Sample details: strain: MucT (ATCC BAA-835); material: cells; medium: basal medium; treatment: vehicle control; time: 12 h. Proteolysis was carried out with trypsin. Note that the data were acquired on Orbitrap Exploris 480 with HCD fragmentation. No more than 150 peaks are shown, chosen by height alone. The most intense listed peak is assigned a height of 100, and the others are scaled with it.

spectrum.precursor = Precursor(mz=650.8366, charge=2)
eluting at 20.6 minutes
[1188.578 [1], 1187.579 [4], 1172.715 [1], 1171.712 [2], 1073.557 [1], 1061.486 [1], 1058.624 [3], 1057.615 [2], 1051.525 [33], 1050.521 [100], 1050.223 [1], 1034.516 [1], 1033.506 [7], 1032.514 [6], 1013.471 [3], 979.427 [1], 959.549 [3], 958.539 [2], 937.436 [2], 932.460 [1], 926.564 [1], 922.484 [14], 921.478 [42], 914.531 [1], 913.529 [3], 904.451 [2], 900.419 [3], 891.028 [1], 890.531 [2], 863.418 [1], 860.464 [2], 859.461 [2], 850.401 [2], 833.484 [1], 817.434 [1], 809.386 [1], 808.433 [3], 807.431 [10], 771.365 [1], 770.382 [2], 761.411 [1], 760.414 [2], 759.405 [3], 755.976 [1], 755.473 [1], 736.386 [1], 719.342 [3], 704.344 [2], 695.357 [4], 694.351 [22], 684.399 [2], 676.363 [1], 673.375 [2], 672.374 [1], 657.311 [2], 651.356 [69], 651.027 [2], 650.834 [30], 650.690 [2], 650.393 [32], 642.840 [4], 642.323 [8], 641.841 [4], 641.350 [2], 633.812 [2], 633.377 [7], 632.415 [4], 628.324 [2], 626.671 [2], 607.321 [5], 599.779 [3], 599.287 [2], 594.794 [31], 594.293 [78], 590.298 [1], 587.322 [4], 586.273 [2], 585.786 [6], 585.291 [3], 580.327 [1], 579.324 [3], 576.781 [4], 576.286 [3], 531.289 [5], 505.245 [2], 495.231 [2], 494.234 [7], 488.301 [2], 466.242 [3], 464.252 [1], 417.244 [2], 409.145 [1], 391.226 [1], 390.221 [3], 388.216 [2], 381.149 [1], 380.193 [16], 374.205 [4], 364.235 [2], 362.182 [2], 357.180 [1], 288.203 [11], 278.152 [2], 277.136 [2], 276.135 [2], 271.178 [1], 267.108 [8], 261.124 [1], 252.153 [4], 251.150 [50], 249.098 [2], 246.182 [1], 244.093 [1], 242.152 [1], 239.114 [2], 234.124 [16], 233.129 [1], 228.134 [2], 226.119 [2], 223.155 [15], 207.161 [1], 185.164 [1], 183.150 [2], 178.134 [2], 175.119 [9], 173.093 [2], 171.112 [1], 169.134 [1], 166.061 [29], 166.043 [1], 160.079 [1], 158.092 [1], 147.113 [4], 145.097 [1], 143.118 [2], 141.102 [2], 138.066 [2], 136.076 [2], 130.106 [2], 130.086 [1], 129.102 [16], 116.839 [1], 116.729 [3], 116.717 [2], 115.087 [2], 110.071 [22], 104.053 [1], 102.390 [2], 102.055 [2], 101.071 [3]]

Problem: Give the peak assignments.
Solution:
imm. E	102.055
imm. H	110.071
imm. Y	136.076
y1-NH3	158.092
y1	175.119
a2	223.155
internal NI	228.134
internal HE-CO	239.114
internal EN	244.093
internal HE-H2O	249.098
b2	251.150
b2 M+1	252.153
internal HE	267.108
y2-NH3	271.178
y2	288.203
b3-H2O	362.182
b3	380.193
internal HEN	381.149
y3	417.244
a4	466.242
b4	494.234
y4	531.289
a5	579.324
a5 M+1	580.327
y9-H2O++	585.291
b5-NH3	590.298
y9++	594.293
y9++ M+1	594.794
b5	607.321
precursor-NH3++	642.323
precursor++	650.834
y5	694.351
y5 M+1	695.357
b6	770.382
y6	807.431
y6 M+1	808.433
y7-NH3	904.451
y7	921.478
y7 M+1	922.484
b8	1013.471
y8-H2O	1032.514
y8	1050.521
y8 M+1	1051.525
y9	1187.579
y9 M+1	1188.578

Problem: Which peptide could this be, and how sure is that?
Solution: IHENIYNELR - 99%

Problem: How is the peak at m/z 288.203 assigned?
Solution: The peak at m/z 288.203 is y2: the last 2 residues (LR), charge 1+.